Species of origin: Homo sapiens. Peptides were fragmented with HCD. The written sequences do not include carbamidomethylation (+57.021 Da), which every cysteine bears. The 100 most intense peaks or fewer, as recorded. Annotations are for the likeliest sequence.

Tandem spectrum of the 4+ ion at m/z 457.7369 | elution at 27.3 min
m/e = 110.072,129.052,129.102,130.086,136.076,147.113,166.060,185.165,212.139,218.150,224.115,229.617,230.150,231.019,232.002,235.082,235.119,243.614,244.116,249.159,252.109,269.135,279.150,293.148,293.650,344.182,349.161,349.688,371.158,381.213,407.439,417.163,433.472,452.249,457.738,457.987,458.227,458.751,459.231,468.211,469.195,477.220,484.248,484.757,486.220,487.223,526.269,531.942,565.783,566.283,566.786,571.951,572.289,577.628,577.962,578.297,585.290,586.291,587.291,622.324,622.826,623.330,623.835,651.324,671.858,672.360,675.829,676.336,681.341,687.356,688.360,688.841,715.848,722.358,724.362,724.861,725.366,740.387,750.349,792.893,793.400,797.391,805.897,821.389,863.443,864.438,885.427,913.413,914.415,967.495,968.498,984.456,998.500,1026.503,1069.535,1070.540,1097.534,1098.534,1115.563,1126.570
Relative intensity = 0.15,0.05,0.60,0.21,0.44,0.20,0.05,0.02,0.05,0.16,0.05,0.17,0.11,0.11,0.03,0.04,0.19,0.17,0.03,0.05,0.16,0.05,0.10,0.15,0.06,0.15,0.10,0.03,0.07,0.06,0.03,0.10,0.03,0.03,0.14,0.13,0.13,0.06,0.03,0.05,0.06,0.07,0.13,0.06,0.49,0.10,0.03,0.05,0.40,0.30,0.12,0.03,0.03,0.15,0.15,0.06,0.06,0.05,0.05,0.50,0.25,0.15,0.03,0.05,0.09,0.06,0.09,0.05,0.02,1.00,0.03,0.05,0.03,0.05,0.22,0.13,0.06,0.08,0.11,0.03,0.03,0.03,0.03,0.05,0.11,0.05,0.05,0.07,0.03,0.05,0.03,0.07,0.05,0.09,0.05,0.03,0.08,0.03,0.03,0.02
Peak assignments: y1 147.113, y2 218.150, y3 381.213, y4 452.249, y9 967.495, y9^2+ 484.248, y10^2+ 565.783, y11^2+ 622.324, y12^2+ 671.858, y13^2+ 740.387, y14^3+ 531.942, y15^3+ 577.628, y15^4+ 433.472, b2 235.119, b3 349.161, b4 486.220, b4^2+ 243.614, b5 585.290, b5^2+ 293.148, b6^2+ 349.688, b12^2+ 688.841, b13^2+ 724.362, b14^2+ 805.897, y1-H2O 129.102, y1-NH3 130.086, y8-NH3 863.443, b4-H2O 468.211, b4-NH3 469.195, b6-NH3 681.341, b13-NH3^2+ 715.848, a4 458.227, p^4+ 457.738, internal HN-CO 224.115, internal HN 252.109, imm H 110.072, imm Y 136.076, b4^2+ iso1 244.116, b5^2+ iso1 293.650, p^4+ iso1 457.987, a4 iso1 459.231, b4 iso1 487.223, y10^2+ iso1 566.283, y10^2+ iso2 566.786, y15^3+ iso1 577.962, y15^3+ iso2 578.297, b5 iso1 586.291, y11^2+ iso1 622.826, y11^2+ iso2 623.330, y11^2+ iso3 623.835, y12^2+ iso1 672.360, b13^2+ iso1 724.861, b13^2+ iso2 725.366, y9 iso1 968.498
Leading candidate: PHNHVLYSNRSAAYAK
Posterior probability: 0.99
Modifications: none | Monoisotopic mass: 1826.9176 Da | Protein match: Stress-induced-phosphoprotein 1 (STIP1, P31948) | Species: Homo sapiens